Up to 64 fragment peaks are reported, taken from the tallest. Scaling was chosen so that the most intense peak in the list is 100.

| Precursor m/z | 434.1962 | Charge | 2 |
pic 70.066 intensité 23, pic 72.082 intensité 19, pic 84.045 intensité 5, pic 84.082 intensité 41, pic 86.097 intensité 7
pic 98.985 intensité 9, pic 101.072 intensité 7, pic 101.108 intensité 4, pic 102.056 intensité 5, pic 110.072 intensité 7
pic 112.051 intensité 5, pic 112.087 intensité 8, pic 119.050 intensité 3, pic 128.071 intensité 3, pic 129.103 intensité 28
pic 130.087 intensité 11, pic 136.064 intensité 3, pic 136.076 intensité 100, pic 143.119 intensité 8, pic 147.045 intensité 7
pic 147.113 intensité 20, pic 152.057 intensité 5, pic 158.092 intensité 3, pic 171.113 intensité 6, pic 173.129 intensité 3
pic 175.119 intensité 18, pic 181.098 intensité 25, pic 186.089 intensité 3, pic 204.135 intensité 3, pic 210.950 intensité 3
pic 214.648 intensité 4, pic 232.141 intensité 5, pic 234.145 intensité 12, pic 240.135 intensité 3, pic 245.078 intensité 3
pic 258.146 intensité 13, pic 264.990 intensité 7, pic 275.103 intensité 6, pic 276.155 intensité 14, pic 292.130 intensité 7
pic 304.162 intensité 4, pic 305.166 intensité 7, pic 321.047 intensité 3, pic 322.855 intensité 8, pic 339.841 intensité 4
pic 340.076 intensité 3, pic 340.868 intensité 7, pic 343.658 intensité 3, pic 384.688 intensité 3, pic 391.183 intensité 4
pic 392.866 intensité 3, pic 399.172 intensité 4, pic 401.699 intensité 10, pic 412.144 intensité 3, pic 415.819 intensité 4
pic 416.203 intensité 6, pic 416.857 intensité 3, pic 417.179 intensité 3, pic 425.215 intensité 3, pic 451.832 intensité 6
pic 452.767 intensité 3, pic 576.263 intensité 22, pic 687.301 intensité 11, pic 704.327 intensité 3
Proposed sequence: YQGQDEK, 99%
PTMs: none
Precursor error: +1.0 ppm
Bond coverage: 5 of 6
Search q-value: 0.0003
Protein match: Torsin-1A-interacting protein 1 (TOR1AIP1, Q5JTV8)
Residues: 379-385
Peak identities: 136.076 (Imm-Y) | 84.082 (Imm-K-NH3) | 129.103 (y_1-H2O) | 576.263 (y_5) | 147.113 (y_1) | 276.155 (y_2) | 258.146 (y_2-H2O) | 687.301 (y_6-NH3) | 130.087 (y_1-NH3) | 101.072 (Imm-Q) | 292.130 (b_2) | 275.103 (b_2-NH3) | 84.045 (Imm-E-H2O) | 102.056 (Imm-E) | 391.183 (y_3) | 101.108 (Imm-K) | 343.658 (y_6-H2O²⁺) | 704.327 (y_6)

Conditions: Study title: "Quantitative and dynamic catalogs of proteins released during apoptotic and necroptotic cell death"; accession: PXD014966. Origin (species): Homo sapiens. The sample: treatment: vehicle (DMSO); time: 7 h; method: label-free. The digest was prepared with trypsin. Tandem mass spectra were obtained by HCD.